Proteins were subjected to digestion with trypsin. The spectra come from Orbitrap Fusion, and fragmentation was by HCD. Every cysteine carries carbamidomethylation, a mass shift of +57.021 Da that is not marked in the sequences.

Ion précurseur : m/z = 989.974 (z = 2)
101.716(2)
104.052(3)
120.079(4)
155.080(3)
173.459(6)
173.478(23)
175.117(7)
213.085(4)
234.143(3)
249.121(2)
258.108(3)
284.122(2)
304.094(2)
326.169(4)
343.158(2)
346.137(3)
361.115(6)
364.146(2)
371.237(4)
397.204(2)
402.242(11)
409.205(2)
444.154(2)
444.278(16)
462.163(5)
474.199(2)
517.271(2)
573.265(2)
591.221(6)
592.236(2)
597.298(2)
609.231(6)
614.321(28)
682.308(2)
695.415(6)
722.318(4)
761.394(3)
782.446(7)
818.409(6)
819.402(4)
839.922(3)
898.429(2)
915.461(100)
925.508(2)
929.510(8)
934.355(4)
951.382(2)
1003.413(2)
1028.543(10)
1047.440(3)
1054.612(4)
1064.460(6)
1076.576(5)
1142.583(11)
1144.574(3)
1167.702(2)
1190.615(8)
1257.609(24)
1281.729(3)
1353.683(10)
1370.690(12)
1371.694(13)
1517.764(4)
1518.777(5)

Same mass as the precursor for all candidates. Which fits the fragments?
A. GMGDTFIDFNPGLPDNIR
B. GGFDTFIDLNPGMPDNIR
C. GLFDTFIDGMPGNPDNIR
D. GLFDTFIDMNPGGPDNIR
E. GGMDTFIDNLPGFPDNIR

Option E.

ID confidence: 0.99
Labelled peaks: [(104.052, "immonium M"), (120.079, "immonium F"), (155.080, "int PG"), (175.117, "y1"), (213.085, "int PD"), (249.121, "int TF"), (304.094, "int GMD"), (343.158, "int IDN"), (346.137, "int DTF-H2O"), (361.115, "b4"), (364.146, "int DTF"), (402.242, "y3"), (444.154, "b5-H2O"), (462.163, "b5"), (517.271, "y4"), (591.221, "b6-H2O"), (597.298, "y5-NH3"), (609.231, "b6"), (614.321, "y5"), (722.318, "b7"), (761.394, "y6"), (818.409, "y7"), (898.429, "y8-NH3"), (915.461, "y8"), (934.355, "b9-NH3"), (951.382, "b9"), (1028.543, "y9"), (1047.440, "b10-NH3"), (1064.460, "b10"), (1142.583, "y10"), (1257.609, "y11"), (1353.683, "y12-NH3"), (1370.690, "y12"), (1371.694, "y12 isotope"), (1517.764, "y13"), (1518.777, "y13 isotope")]